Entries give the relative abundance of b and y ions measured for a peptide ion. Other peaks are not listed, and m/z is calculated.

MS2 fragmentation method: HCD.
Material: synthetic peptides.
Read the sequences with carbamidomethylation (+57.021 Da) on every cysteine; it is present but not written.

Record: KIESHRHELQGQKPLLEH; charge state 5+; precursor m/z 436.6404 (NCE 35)
-----
156.077 ... 100 = y1
199.111 ... 2 = b5 3+
285.119 ... 15 = y2
304.674 ... 18 = y5 2+
368.721 ... 2 = y6 2+
377.540 ... 4 = b9 3+
398.203 ... 18 = y3
444.744 ... 5 = b7 2+
461.261 ... 7 = y8 2+
509.265 ... 13 = b8 2+
511.287 ... 13 = y4
565.807 ... 9 = b9 2+
608.340 ... 31 = y5
629.836 ... 3 = b10 2+
646.670 ... 3 = y16 3+
658.347 ... 6 = b11 2+
722.376 ... 3 = b12 2+
736.435 ... 4 = y6
861.463 ... 3 = y14 2+
-----

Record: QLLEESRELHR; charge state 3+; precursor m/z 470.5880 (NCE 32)
-----
175.119 ... 23 = y1
242.150 ... 2 = b2
312.178 ... 3 = y2
399.222 ... 40 = y6 2+
425.262 ... 4 = y3
463.744 ... 40 = y7 2+
528.265 ... 78 = y8 2+
554.305 ... 4 = y4
584.807 ... 100 = y9 2+
618.323 ... 1 = b10 2+
641.349 ... 13 = y10 2+
-----

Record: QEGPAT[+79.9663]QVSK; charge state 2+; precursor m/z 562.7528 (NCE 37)
-----
147.113 ... 54 = y1
234.145 ... 100 = y2
258.108 ... 21 = b2
333.213 ... 26 = y3
405.691 ... 24 = y7 2+
434.202 ... 6 = y8 2+
461.272 ... 23 = y4
810.376 ... 7 = y7
867.397 ... 16 = y8
-----

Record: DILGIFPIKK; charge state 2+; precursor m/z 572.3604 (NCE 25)
-----
147.113 ... 8 = y1
229.118 ... 82 = b2
275.208 ... 6 = y2
342.202 ... 18 = b3
373.252 ... 2 = y6 2+
399.224 ... 25 = b4
401.763 ... 6 = y7 2+
458.305 ... 100 = y8 2+
485.345 ... 18 = y4
512.308 ... 9 = b5
514.847 ... 9 = y9 2+
632.413 ... 31 = y5
659.376 ... 3 = b6
745.497 ... 10 = y6
802.519 ... 66 = y7
869.513 ... 1 = b8
915.603 ... 40 = y8
-----

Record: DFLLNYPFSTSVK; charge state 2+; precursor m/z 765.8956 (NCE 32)
-----
147.113 ... 3 = y1
246.181 ... 2 = y2
263.103 ... 100 = b2
333.213 ... 6 = y3
376.187 ... 45 = b3
383.211 ... 2 = y7 2+
434.261 ... 7 = y4
489.271 ... 5 = b4
521.293 ... 11 = y5
603.314 ... 1 = b5
668.361 ... 4 = y6
765.414 ... 78 = y7
928.477 ... 26 = y8
1042.520 ... 39 = y9
1155.604 ... 24 = y10
1268.688 ... 4 = y11
-----